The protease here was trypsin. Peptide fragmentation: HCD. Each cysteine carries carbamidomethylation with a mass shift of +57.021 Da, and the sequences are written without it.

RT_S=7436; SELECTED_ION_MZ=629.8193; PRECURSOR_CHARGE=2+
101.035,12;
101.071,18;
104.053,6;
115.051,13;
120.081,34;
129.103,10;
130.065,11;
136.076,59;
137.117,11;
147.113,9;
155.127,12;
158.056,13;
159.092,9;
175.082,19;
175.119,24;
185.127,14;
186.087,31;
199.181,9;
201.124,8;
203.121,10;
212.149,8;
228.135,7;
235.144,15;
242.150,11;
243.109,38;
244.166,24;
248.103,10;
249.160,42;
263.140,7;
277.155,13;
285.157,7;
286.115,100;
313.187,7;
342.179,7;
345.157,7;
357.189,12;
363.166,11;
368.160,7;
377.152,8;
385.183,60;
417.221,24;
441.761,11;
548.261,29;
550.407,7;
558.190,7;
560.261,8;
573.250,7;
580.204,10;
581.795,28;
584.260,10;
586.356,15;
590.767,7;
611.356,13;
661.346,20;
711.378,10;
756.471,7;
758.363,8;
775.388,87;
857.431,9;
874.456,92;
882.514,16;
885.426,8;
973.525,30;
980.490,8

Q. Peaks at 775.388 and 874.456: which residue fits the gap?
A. Gap 99.068: valine (V), residue mass 99.068.

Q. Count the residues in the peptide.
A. Peptide length = 11 residues.

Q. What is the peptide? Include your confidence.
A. [Carbamyl]-GGQVVNLMNQR
Confidence: 0.99

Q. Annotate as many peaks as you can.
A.
  101.035 b1
  101.071 imm(Q)
  104.053 imm(M)
  158.056 b2
  175.119 y1
  186.087 int GQ
  228.135 int QV
  243.109 int NQ
  285.157 int GQV
  286.115 b3
  313.187 int VVN
  357.189 a4
  368.160 b4-NH3
  385.183 b4
  417.221 y3
  548.261 y4
  661.346 y5
  711.378 b7
  758.363 y6-NH3
  775.388 y6
  857.431 y7-NH3
  874.456 y7
  973.525 y8

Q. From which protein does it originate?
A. AP2-associated protein kinase 1 (AAK1, Q2M2I8), residues 131 to 141.

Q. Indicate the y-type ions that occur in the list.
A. y1, y3, y4, y5, y6, y7 and y8.

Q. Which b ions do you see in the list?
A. b1, b2, b3, b4 and b7.

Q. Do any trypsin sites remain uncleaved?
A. None present.